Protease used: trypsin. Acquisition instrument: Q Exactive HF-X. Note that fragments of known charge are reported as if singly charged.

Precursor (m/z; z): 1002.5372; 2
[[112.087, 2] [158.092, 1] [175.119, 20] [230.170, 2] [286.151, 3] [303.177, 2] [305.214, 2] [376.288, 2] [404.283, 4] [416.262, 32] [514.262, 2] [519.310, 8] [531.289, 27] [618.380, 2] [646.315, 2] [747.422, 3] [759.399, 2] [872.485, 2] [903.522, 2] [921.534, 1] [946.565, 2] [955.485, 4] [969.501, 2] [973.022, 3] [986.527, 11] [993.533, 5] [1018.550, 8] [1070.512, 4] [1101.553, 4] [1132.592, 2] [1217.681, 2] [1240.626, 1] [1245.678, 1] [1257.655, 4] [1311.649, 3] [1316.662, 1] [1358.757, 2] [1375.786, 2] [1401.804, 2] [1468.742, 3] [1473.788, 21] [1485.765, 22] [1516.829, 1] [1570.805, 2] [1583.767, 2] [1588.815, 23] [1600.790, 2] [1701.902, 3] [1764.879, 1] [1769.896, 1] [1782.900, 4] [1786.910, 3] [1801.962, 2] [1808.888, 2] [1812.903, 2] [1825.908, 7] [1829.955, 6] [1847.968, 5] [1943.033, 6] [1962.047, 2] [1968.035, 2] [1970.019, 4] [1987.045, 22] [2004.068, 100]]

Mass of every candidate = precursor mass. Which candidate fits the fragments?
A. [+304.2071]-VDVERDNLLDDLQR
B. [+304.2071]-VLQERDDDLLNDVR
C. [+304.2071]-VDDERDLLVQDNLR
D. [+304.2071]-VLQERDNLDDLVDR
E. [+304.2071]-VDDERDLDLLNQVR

[+304.2071]-VDVERDNLLDDLQR, labeled A.

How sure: 0.99
Labelled peaks:
112.087 → imm R-17
158.092 → y1-17
175.119 → y1
286.151 → y2-17
303.177 → y2
305.214 → intact tag
376.288 → a1
404.283 → b1
416.262 → y3
514.262 → y4-17
519.310 → b2
531.289 → y4
618.380 → b3
646.315 → y5
747.422 → b4
759.399 → y6
872.485 → y7
903.522 → b5
969.501 → y8-17
986.527 → y8
993.533 → precursor-18^2
1018.550 → b6
1101.553 → y9
1132.592 → b7
1217.681 → a8
1240.626 → y10-17
1245.678 → b8
1257.655 → y10
1358.757 → b9
1468.742 → y12-17
1473.788 → b10
1485.765 → y12
1570.805 → b11-18
1583.767 → y13-17
1588.815 → b11
1600.790 → y13
1701.902 → b12
1801.962 → a13
1829.955 → b13
2004.068 → precursor